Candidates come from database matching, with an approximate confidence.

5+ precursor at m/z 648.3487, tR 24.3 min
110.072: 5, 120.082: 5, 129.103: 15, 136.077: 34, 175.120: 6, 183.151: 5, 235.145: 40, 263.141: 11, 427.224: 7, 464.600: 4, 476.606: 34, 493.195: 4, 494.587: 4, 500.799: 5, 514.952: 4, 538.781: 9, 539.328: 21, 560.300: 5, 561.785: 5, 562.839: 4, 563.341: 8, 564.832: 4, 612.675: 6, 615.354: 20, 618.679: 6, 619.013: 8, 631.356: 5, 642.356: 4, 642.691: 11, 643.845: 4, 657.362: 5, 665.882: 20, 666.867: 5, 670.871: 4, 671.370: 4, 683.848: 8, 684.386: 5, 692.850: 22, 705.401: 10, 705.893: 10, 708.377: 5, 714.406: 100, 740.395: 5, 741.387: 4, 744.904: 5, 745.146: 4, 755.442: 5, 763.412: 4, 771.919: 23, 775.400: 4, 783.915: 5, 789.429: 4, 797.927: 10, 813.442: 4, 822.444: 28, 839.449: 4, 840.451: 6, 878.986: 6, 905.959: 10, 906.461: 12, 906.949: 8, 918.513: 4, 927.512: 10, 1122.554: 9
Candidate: YVDDINLKHGASAPLTDPTTQAVKEIERR - 99%
Chemical formula: C140H229N41O47 | Precursor error: +8.7 ppm | Matched intensity: 73% | Cleavages seen: 14 of 28 | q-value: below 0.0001 | Organism: Acididesulfobacillus acetoxydans | Neutral mass: 3236.707 Da
Peak assignments:
y12^2	714.406
a2	235.145
y12^3	476.606
Imm-Y	136.077
y14^2	822.444
y13^2	771.919
b13^2	692.850
y11^2	665.882
y10^2	615.354
b17^2 iso1	906.461
b2	263.141
y12-18^2	705.401
y16^2	927.512
b15^2	797.927
b17^2	905.959
y12-17^2	705.893
y16^3 iso1	619.013
b13-18^2	683.848
int(PLTD)	427.224
y15^2	878.986
y1	175.120
y16^3	618.679
y8^2	500.799
y5-18	684.386
Imm-H	110.072
y11-17^2	657.362
y13^3	514.952
y18^3	671.370
b14^3	494.587
y9^2	564.832
b4	493.195
y13-17^2	763.412
y16-18^2	918.513
y17^3	642.356
y14-18^2	813.442

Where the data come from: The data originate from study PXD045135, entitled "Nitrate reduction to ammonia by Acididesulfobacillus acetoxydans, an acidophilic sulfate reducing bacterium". Sample source (organism): Acididesulfobacillus acetoxydans. Experimental condition: strain: DSM 29876; material: cells; medium: anoxic basal medium with glycerol and yeast extract; time: mid-exponential phase; treatment: sulfate as electron acceptor (20 mM sulfate). Digestion was done with trypsin. Instrument = Orbitrap Exploris 480; fragmentation = HCD.